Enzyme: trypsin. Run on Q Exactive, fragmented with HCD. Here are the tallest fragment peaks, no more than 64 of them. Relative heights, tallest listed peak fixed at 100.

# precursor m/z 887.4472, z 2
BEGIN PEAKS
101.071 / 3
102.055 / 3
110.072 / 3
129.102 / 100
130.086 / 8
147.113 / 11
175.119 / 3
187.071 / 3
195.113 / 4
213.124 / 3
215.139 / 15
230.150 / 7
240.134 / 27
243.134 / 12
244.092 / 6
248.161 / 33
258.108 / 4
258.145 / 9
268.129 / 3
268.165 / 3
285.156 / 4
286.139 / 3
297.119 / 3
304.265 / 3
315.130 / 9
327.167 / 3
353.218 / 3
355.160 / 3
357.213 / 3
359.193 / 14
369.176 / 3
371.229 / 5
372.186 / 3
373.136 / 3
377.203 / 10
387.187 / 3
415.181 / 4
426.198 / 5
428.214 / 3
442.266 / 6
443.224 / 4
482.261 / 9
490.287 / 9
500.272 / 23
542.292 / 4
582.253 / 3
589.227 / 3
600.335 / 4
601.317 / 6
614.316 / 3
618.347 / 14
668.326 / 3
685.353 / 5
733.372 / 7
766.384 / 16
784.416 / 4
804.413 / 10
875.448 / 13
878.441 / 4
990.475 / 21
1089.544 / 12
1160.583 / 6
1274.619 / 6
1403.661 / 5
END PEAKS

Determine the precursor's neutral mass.
Take the m/z, subtract 1.00728, multiply what remains by 2, and you get 1772.880 Da.

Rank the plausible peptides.
LEKENAVDAADQLETK
Confidence: 0.99

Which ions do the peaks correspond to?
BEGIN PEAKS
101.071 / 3 [imm Q]
102.055 / 3 [imm E]
110.072 / 3 [none]
129.102 / 100 [y1-H2O]
130.086 / 8 [y1-NH3]
147.113 / 11 [y1]
175.119 / 3 [none]
187.071 / 3 [internal-DA]
195.113 / 4 [none]
213.124 / 3 [none]
215.139 / 15 [a2]
230.150 / 7 [y2-H2O]
240.134 / 27 [internal-EK-H2O]
243.134 / 12 [b2]
244.092 / 6 [internal-EN]
248.161 / 33 [y2]
258.108 / 4 [internal-DAA]
258.145 / 9 [internal-EK]
268.129 / 3 [none]
268.165 / 3 [none]
285.156 / 4 [internal-NAV]
286.139 / 3 [internal-AVD]
297.119 / 3 [internal-ENA-H2O]
304.265 / 3 [none]
315.130 / 9 [internal-ENA]
327.167 / 3 [none]
353.218 / 3 [b3-H2O]
355.160 / 3 [none]
357.213 / 3 [none]
359.193 / 14 [y3-H2O]
369.176 / 3 [internal-EKE-H2O]
371.229 / 5 [b3]
372.186 / 3 [internal-KEN]
373.136 / 3 [internal-DAAD]
377.203 / 10 [y3]
387.187 / 3 [internal-EKE]
415.181 / 4 [none]
426.198 / 5 [none]
428.214 / 3 [internal-ADQL]
442.266 / 6 [none]
443.224 / 4 [internal-KENA]
482.261 / 9 [b4-H2O]
490.287 / 9 [y4]
500.272 / 23 [b4]
542.292 / 4 [none]
582.253 / 3 [none]
589.227 / 3 [none]
600.335 / 4 [y5-H2O]
601.317 / 6 [y5-NH3]
614.316 / 3 [b5]
618.347 / 14 [y5]
668.326 / 3 [b6-NH3]
685.353 / 5 [b6]
733.372 / 7 [y6]
766.384 / 16 [y14²⁺]
784.416 / 4 [b7]
804.413 / 10 [y7]
875.448 / 13 [y8]
878.441 / 4 [parent-H2O²⁺]
990.475 / 21 [y9]
1089.544 / 12 [y10]
1160.583 / 6 [y11]
1274.619 / 6 [y12]
1403.661 / 5 [y13]
END PEAKS

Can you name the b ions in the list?
b2, b3, b4, b5, b6 and b7.